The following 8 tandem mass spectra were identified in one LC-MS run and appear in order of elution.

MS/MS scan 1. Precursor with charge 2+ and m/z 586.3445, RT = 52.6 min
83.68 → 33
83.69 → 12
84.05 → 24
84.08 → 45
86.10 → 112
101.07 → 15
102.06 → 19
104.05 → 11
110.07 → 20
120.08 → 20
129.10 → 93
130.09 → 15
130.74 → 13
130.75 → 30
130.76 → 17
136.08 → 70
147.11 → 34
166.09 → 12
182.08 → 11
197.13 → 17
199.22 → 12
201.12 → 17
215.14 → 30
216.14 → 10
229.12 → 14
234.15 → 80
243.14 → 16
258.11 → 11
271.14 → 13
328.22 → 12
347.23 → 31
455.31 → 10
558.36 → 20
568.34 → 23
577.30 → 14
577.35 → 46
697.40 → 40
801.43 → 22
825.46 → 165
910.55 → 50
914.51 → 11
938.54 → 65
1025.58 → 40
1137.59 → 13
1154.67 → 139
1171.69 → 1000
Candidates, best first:
#1 QRIEGLQISK (confidence 90%)
Molecular formula: C50H90N16O16
Error: +2.0 ppm
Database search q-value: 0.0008
Protein match: Integrin alpha-4 (ITGA4, P13612)
Stretches of unproven order: Q1-L6
Peak assignments:
83.68 → 33 ?
83.69 → 12 ?
84.05 → 24 Imm-E-18
84.08 → 45 Imm-K-17
86.10 → 112 Imm-L/I
101.07 → 15 a1
102.06 → 19 Imm-E
104.05 → 11 ?
110.07 → 20 ?
120.08 → 20 ?
129.10 → 93 y1-18
130.09 → 15 y1-17
130.74 → 13 ?
130.75 → 30 ?
130.76 → 17 ?
136.08 → 70 ?
147.11 → 34 y1
166.09 → 12 ?
182.08 → 11 ?
197.13 → 17 ?
199.22 → 12 ?
201.12 → 17 ?
215.14 → 30 ?
216.14 → 10 y2-18
229.12 → 14 ?
234.15 → 80 y2
243.14 → 16 ?
258.11 → 11 ?
271.14 → 13 ?
328.22 → 12 ?
347.23 → 31 y3
455.31 → 10 ?
558.36 → 20 ?
568.34 → 23 ?
577.30 → 14 ?
577.35 → 46 precursor-18^2+
697.40 → 40 b6
801.43 → 22 ?
825.46 → 165 b7
910.55 → 50 a8
914.51 → 11 ?
938.54 → 65 b8
1025.58 → 40 b9
1137.59 → 13 ?
1154.67 → 139 ?
1171.69 → 1000 precursor

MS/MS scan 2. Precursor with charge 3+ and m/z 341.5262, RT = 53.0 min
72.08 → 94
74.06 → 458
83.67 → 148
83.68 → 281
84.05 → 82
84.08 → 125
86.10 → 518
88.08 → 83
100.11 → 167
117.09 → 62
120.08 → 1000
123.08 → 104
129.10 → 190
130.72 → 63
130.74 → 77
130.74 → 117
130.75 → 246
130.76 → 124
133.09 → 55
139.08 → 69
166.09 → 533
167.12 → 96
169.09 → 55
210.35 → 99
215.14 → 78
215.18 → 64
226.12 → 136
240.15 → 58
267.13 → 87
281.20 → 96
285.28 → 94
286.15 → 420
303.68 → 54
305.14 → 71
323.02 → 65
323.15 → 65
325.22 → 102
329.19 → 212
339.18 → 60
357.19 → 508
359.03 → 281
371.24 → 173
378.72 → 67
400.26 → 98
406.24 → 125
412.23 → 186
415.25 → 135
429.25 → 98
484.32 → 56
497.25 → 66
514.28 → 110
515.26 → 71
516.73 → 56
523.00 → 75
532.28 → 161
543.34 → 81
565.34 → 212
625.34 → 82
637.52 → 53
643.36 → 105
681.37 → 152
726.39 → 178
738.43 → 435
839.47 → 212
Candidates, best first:
#1 REATGKITF (confidence 99%)
Molecular formula: C45H75N13O14
Error: +1.1 ppm
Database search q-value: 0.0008
Protein match: Centrin-3 (CETN3, O15182)
Stretches of unproven order: R1-E2
Peak assignments:
72.08 → 94 ?
74.06 → 458 Imm-T
83.67 → 148 ?
83.68 → 281 ?
84.05 → 82 Imm-E-18
84.08 → 125 Imm-K-17
86.10 → 518 Imm-L/I
88.08 → 83 ?
100.11 → 167 ?
117.09 → 62 ?
120.08 → 1000 Imm-F
123.08 → 104 ?
129.10 → 190 ?
130.72 → 63 ?
130.74 → 77 ?
130.74 → 117 ?
130.75 → 246 ?
130.76 → 124 ?
133.09 → 55 ?
139.08 → 69 ?
166.09 → 533 y1
167.12 → 96 ?
169.09 → 55 ?
210.35 → 99 ?
215.14 → 78 int(IT)
215.18 → 64 ?
226.12 → 136 ?
240.15 → 58 ?
267.13 → 87 y2
281.20 → 96 ?
285.28 → 94 ?
286.15 → 420 b2
303.68 → 54 ?
305.14 → 71 ?
323.02 → 65 ?
323.15 → 65 ?
325.22 → 102 ?
329.19 → 212 a3
339.18 → 60 b3-18
357.19 → 508 b3
359.03 → 281 ?
371.24 → 173 ?
378.72 → 67 b7^2+
400.26 → 98 int(TGKI)
406.24 → 125 ?
412.23 → 186 ?
415.25 → 135 ?
429.25 → 98 b8^2+
484.32 → 56 ?
497.25 → 66 b5-18
514.28 → 110 ?
515.26 → 71 b5
516.73 → 56 ?
523.00 → 75 ?
532.28 → 161 ?
543.34 → 81 ?
565.34 → 212 y5
625.34 → 82 b6-18
637.52 → 53 ?
643.36 → 105 b6
681.37 → 152 ?
726.39 → 178 ?
738.43 → 435 b7-18
839.47 → 212 b8-18

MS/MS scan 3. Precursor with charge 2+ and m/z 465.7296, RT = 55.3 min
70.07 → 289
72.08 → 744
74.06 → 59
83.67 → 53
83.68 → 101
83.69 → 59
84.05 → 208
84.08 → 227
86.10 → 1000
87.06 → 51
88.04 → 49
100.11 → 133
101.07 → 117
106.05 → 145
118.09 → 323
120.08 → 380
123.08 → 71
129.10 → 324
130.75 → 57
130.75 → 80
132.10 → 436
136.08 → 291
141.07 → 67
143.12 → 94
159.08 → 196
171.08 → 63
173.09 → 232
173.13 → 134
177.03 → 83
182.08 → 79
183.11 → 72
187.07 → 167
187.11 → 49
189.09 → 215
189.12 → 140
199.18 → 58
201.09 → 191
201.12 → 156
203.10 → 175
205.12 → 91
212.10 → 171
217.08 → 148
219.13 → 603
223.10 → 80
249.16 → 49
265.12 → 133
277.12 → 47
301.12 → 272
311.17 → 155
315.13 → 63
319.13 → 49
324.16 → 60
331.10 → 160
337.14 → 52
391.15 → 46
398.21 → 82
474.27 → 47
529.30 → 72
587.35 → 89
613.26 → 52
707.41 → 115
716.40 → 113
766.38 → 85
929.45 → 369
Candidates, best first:
#1 GEQSPNVSL (confidence 99%)
Molecular formula: C38H63N11O16
Error: -0.8 ppm
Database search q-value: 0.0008
Protein match: DDB1- and CUL4-associated factor 6 (DCAF6, Q58WW2)
Stretches of unproven order: G1-E2, P5-N6
Peak assignments:
70.07 → 289 Imm-P
72.08 → 744 Imm-V
74.06 → 59 ?
83.67 → 53 ?
83.68 → 101 ?
83.69 → 59 ?
84.05 → 208 Imm-E-18
84.08 → 227 ?
86.10 → 1000 Imm-L/I
87.06 → 51 Imm-N
88.04 → 49 ?
100.11 → 133 ?
101.07 → 117 Imm-Q
106.05 → 145 ?
118.09 → 323 ?
120.08 → 380 ?
123.08 → 71 ?
129.10 → 324 ?
130.75 → 57 ?
130.75 → 80 ?
132.10 → 436 y1
136.08 → 291 ?
141.07 → 67 ?
143.12 → 94 ?
159.08 → 196 a2
171.08 → 63 ?
173.09 → 232 ?
173.13 → 134 ?
177.03 → 83 ?
182.08 → 79 ?
183.11 → 72 ?
187.07 → 167 b2
187.11 → 49 ?
189.09 → 215 ?
189.12 → 140 ?
199.18 → 58 ?
201.09 → 191 ?
201.12 → 156 y2-18
203.10 → 175 ?
205.12 → 91 ?
212.10 → 171 ?
217.08 → 148 ?
219.13 → 603 y2
223.10 → 80 ?
249.16 → 49 ?
265.12 → 133 ?
277.12 → 47 ?
301.12 → 272 ?
311.17 → 155 int(PNV)
315.13 → 63 b3
319.13 → 49 ?
324.16 → 60 ?
331.10 → 160 ?
337.14 → 52 ?
391.15 → 46 ?
398.21 → 82 int(SPNV)
474.27 → 47 ?
529.30 → 72 y5
587.35 → 89 ?
613.26 → 52 b6
707.41 → 115 ?
716.40 → 113 ?
766.38 → 85 ?
929.45 → 369 ?

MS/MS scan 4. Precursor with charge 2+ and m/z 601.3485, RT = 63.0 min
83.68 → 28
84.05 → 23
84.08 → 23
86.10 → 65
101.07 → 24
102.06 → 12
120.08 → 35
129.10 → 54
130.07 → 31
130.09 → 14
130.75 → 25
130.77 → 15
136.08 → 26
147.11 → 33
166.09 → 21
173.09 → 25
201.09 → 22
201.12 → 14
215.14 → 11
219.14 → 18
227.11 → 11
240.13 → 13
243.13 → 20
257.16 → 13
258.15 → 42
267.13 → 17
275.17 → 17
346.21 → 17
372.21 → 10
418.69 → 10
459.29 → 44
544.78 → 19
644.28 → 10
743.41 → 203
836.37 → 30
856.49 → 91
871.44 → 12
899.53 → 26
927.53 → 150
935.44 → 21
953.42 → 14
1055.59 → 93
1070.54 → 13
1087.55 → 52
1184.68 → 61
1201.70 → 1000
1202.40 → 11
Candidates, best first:
#1 SRISLADIAQK (confidence 90%)
Molecular formula: C51H92N16O17
Error: -0.2 ppm
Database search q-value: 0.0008
Protein match: 26S proteasome non-ATPase regulatory subunit 3 (PSMD3, O43242)
Stretches of unproven order: S1-D7
Peak assignments:
83.68 → 28 ?
84.05 → 23 Imm-Q-17
84.08 → 23 Imm-K-17
86.10 → 65 Imm-L/I
101.07 → 24 Imm-Q
102.06 → 12 ?
120.08 → 35 ?
129.10 → 54 y1-18
130.07 → 31 ?
130.09 → 14 y1-17
130.75 → 25 ?
130.77 → 15 ?
136.08 → 26 ?
147.11 → 33 y1
166.09 → 21 ?
173.09 → 25 ?
201.09 → 22 ?
201.12 → 14 ?
215.14 → 11 ?
219.14 → 18 ?
227.11 → 11 b2-17
240.13 → 13 ?
243.13 → 20 ?
257.16 → 13 y2-18
258.15 → 42 y2-17
267.13 → 17 ?
275.17 → 17 y2
346.21 → 17 y3
372.21 → 10 b7^2+
418.69 → 10 ?
459.29 → 44 y4
544.78 → 19 ?
644.28 → 10 ?
743.41 → 203 b7
836.37 → 30 ?
856.49 → 91 b8
871.44 → 12 ?
899.53 → 26 a9
927.53 → 150 b9
935.44 → 21 ?
953.42 → 14 ?
1055.59 → 93 b10
1070.54 → 13 ?
1087.55 → 52 ?
1184.68 → 61 ?
1201.70 → 1000 precursor
1202.40 → 11 ?

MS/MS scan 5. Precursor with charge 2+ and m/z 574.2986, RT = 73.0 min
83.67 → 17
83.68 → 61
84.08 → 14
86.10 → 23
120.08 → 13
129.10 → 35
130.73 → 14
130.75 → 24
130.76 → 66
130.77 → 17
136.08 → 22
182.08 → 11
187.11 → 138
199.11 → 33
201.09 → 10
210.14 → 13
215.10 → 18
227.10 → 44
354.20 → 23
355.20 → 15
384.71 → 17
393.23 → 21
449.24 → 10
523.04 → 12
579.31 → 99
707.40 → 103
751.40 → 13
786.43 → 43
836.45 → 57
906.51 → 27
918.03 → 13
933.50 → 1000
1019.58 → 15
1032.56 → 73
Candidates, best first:
#1 DVPEKWARF (confidence 99%)
Molecular formula: C54H78N14O14
Error: +0.4 ppm
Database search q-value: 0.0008
Protein match: Rho-associated protein kinase 1 (ROCK1, Q13464)
Stretches of unproven order: A7-F9
Peak assignments:
83.67 → 17 ?
83.68 → 61 ?
84.08 → 14 Imm-K-17
86.10 → 23 ?
120.08 → 13 Imm-F
129.10 → 35 ?
130.73 → 14 ?
130.75 → 24 ?
130.76 → 66 ?
130.77 → 17 ?
136.08 → 22 ?
182.08 → 11 ?
187.11 → 138 a2
199.11 → 33 int(PE-28)
201.09 → 10 ?
210.14 → 13 ?
215.10 → 18 b2
227.10 → 44 int(PE)
354.20 → 23 y5^2+
355.20 → 15 int(PEK)
384.71 → 17 ?
393.23 → 21 y3
449.24 → 10 ?
523.04 → 12 ?
579.31 → 99 y4
707.40 → 103 y5
751.40 → 13 ?
786.43 → 43 ?
836.45 → 57 y6
906.51 → 27 ?
918.03 → 13 ?
933.50 → 1000 y7
1019.58 → 15 ?
1032.56 → 73 y8

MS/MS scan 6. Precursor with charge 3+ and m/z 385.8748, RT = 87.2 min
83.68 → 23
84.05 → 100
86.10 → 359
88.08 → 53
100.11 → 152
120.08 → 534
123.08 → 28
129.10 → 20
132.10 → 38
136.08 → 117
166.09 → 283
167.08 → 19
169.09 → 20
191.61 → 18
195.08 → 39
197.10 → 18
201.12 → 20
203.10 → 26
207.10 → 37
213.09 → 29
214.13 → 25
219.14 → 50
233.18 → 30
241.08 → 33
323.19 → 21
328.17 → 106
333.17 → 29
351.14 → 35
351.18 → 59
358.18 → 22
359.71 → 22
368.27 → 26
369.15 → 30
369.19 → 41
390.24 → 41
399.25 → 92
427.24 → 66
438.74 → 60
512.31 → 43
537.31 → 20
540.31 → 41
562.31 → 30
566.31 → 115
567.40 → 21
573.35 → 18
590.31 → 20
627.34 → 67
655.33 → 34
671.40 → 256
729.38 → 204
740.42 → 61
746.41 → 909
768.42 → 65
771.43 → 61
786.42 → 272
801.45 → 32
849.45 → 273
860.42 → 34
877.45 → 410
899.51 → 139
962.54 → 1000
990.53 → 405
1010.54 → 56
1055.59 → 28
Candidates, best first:
#1 GRNVYRMLF (confidence 99%)
Molecular formula: C52H82N16O12S
Error: +0.6 ppm
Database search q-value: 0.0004
Protein match: Protein Red (IK, Q13123)
Stretches of unproven order: G1-R2
Peak assignments:
83.68 → 23 ?
84.05 → 100 ?
86.10 → 359 Imm-L/I
88.08 → 53 ?
100.11 → 152 ?
120.08 → 534 Imm-F
123.08 → 28 ?
129.10 → 20 ?
132.10 → 38 ?
136.08 → 117 Imm-Y
166.09 → 283 y1
167.08 → 19 ?
169.09 → 20 ?
191.61 → 18 ?
195.08 → 39 ?
197.10 → 18 b2-17
201.12 → 20 ?
203.10 → 26 ?
207.10 → 37 ?
213.09 → 29 ?
214.13 → 25 b2
219.14 → 50 ?
233.18 → 30 ?
241.08 → 33 ?
323.19 → 21 ?
328.17 → 106 b3
333.17 → 29 ?
351.14 → 35 ?
351.18 → 59 ?
358.18 → 22 ?
359.71 → 22 ?
368.27 → 26 ?
369.15 → 30 ?
369.19 → 41 ?
390.24 → 41 ?
399.25 → 92 a4
427.24 → 66 b4
438.74 → 60 ?
512.31 → 43 ?
537.31 → 20 ?
540.31 → 41 ?
562.31 → 30 a5
566.31 → 115 y4
567.40 → 21 ?
573.35 → 18 ?
590.31 → 20 b5
627.34 → 67 ?
655.33 → 34 ?
671.40 → 256 ?
729.38 → 204 y5
740.42 → 61 ?
746.41 → 909 b6
768.42 → 65 ?
771.43 → 61 ?
786.42 → 272 ?
801.45 → 32 ?
849.45 → 273 a7
860.42 → 34 b7-17
877.45 → 410 b7
899.51 → 139 ?
962.54 → 1000 a8
990.53 → 405 b8
1010.54 → 56 ?
1055.59 → 28 ?

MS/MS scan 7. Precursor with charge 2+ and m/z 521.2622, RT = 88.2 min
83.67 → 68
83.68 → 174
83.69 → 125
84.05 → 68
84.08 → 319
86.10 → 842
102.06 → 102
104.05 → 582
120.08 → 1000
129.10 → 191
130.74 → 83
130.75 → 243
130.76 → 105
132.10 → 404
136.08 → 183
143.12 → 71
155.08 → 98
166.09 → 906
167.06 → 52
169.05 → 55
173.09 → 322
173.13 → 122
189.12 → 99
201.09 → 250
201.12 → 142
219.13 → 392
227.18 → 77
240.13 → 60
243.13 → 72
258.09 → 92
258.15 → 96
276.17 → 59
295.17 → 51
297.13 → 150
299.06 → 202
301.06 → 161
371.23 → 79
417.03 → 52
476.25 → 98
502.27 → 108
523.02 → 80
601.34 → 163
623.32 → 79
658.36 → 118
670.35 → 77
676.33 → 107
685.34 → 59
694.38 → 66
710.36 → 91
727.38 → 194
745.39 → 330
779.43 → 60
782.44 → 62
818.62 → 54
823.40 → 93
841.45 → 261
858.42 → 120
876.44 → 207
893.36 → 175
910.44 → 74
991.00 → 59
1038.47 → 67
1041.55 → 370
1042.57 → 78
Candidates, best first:
#1 KEIMVGSMF (confidence 90%)
Molecular formula: C46H76N10O13S2
Error: +6.1 ppm
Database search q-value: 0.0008
Protein match: Mesoderm induction early response protein 1 (MIER1, Q8N108)
Stretches of unproven order: K1-E2
Peak assignments:
83.67 → 68 ?
83.68 → 174 ?
83.69 → 125 ?
84.05 → 68 Imm-E-18
84.08 → 319 Imm-K-17
86.10 → 842 Imm-L/I
102.06 → 102 Imm-E
104.05 → 582 Imm-M
120.08 → 1000 Imm-F
129.10 → 191 ?
130.74 → 83 ?
130.75 → 243 ?
130.76 → 105 ?
132.10 → 404 ?
136.08 → 183 ?
143.12 → 71 ?
155.08 → 98 ?
166.09 → 906 y1
167.06 → 52 ?
169.05 → 55 ?
173.09 → 322 ?
173.13 → 122 ?
189.12 → 99 ?
201.09 → 250 ?
201.12 → 142 ?
219.13 → 392 ?
227.18 → 77 ?
240.13 → 60 b2-18
243.13 → 72 int(EI)
258.09 → 92 ?
258.15 → 96 b2
276.17 → 59 ?
295.17 → 51 ?
297.13 → 150 y2
299.06 → 202 ?
301.06 → 161 ?
371.23 → 79 b3
417.03 → 52 ?
476.25 → 98 ?
502.27 → 108 b4
523.02 → 80 ?
601.34 → 163 b5
623.32 → 79 ?
658.36 → 118 b6
670.35 → 77 ?
676.33 → 107 ?
685.34 → 59 ?
694.38 → 66 ?
710.36 → 91 ?
727.38 → 194 b7-18
745.39 → 330 b7
779.43 → 60 ?
782.44 → 62 ?
818.62 → 54 ?
823.40 → 93 ?
841.45 → 261 ?
858.42 → 120 b8-18
876.44 → 207 b8
893.36 → 175 ?
910.44 → 74 ?
991.00 → 59 ?
1038.47 → 67 ?
1041.55 → 370 ?
1042.57 → 78 ?

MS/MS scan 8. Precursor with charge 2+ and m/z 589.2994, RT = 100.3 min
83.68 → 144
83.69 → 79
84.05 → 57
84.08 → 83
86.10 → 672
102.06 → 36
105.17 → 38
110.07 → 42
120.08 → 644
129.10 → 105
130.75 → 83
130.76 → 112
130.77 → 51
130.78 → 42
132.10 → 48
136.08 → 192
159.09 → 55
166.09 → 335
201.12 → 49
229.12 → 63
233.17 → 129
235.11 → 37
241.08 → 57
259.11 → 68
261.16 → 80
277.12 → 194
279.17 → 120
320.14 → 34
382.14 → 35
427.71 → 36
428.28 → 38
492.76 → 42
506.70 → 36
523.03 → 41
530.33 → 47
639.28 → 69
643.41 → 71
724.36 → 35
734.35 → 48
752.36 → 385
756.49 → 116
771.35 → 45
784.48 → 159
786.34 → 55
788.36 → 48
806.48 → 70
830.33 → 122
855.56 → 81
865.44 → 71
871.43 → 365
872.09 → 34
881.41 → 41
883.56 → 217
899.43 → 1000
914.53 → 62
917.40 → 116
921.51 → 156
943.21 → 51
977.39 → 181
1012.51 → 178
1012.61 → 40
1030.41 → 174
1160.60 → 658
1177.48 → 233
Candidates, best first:
#1 KEHEDIFLF (confidence 99%)
Molecular formula: C56H80N12O16
Error: +2.3 ppm
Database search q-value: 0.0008
Protein match: E3 ubiquitin-protein ligase listerin (LTN1, O94822)
Stretches of unproven order: K1-D5
Peak assignments:
83.68 → 144 ?
83.69 → 79 ?
84.05 → 57 Imm-E-18
84.08 → 83 Imm-K-17
86.10 → 672 Imm-L/I
102.06 → 36 Imm-E
105.17 → 38 ?
110.07 → 42 Imm-H
120.08 → 644 Imm-F
129.10 → 105 ?
130.75 → 83 ?
130.76 → 112 ?
130.77 → 51 ?
130.78 → 42 ?
132.10 → 48 ?
136.08 → 192 ?
159.09 → 55 ?
166.09 → 335 y1
201.12 → 49 int(DI-28)
229.12 → 63 int(DI)
233.17 → 129 ?
235.11 → 37 ?
241.08 → 57 ?
259.11 → 68 ?
261.16 → 80 y2-18
277.12 → 194 ?
279.17 → 120 y2
320.14 → 34 b5^2+
382.14 → 35 int(HED)
427.71 → 36 ?
428.28 → 38 ?
492.76 → 42 ?
506.70 → 36 ?
523.03 → 41 ?
530.33 → 47 ?
639.28 → 69 b5
643.41 → 71 ?
724.36 → 35 a6
734.35 → 48 b6-18
752.36 → 385 b6
756.49 → 116 ?
771.35 → 45 ?
784.48 → 159 ?
786.34 → 55 ?
788.36 → 48 ?
806.48 → 70 ?
830.33 → 122 ?
855.56 → 81 ?
865.44 → 71 ?
871.43 → 365 a7
872.09 → 34 ?
881.41 → 41 b7-18
883.56 → 217 ?
899.43 → 1000 b7
914.53 → 62 ?
917.40 → 116 ?
921.51 → 156 ?
943.21 → 51 ?
977.39 → 181 ?
1012.51 → 178 b8
1012.61 → 40 ?
1030.41 → 174 ?
1160.60 → 658 ?
1177.48 → 233 ?

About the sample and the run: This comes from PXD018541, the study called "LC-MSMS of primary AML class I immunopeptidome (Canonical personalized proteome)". Source organism: Homo sapiens. Sample details: material: xenograft tumor from NSG mouse; clinical group: acute myeloid leukemia; extract: MHC class I peptides. Protease: none. What were the spectra measured on? Q Exactive HF.